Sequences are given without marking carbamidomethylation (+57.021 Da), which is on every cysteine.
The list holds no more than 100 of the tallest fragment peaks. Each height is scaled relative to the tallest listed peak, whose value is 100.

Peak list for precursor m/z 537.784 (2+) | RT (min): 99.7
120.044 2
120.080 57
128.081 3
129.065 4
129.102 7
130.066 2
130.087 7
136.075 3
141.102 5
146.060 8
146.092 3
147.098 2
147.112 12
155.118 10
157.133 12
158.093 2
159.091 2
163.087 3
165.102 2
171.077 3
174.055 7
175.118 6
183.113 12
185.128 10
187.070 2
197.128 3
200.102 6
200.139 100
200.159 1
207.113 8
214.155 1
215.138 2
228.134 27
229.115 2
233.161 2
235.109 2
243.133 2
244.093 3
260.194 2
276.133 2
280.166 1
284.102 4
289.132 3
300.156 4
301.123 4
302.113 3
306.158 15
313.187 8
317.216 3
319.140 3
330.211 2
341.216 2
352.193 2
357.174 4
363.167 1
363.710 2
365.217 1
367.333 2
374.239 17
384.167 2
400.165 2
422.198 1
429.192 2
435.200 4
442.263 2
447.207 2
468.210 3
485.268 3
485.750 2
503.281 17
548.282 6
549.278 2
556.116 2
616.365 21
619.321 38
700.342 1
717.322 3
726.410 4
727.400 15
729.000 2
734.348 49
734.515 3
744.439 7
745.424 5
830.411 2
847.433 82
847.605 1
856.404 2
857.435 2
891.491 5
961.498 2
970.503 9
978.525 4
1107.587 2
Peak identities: 175.118 y1 | 306.158 y2 | 435.200 y3 | 548.282 y4 | 619.321 y5 | 734.348 y6 | 847.433 y7 | 228.134 b2 | 341.216 b3 | 158.093 y1-NH3 | 289.132 y2-NH3 | 717.322 y6-NH3 | 830.411 y7-NH3 | 200.139 a2 | 157.133 int(AL-CO) | 185.128 int(AL) | 187.070 int(DA) | 215.138 int(LE-CO) | 229.115 int(ID) | 243.133 int(LE) | 300.156 int(IDA)
Potential peptides:
  NIIDALEMR (99%)
Modified residues: none
Theoretical neutral mass: 1073.5539 Da
Cleavages seen: 7 of 8
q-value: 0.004
Termini: one end was not made by the enzyme
Order not fixed by the main ion series: N1-I2

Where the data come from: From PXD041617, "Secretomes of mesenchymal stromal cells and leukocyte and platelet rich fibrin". organism=Homo sapiens. Conditions of this sample: material: L-PRF conditioned medium; extract: conditioned medium, 3 kDa ultrafiltration. The digest was prepared with trypsin. Data were collected with HCD fragmentation on LTQ Orbitrap Elite.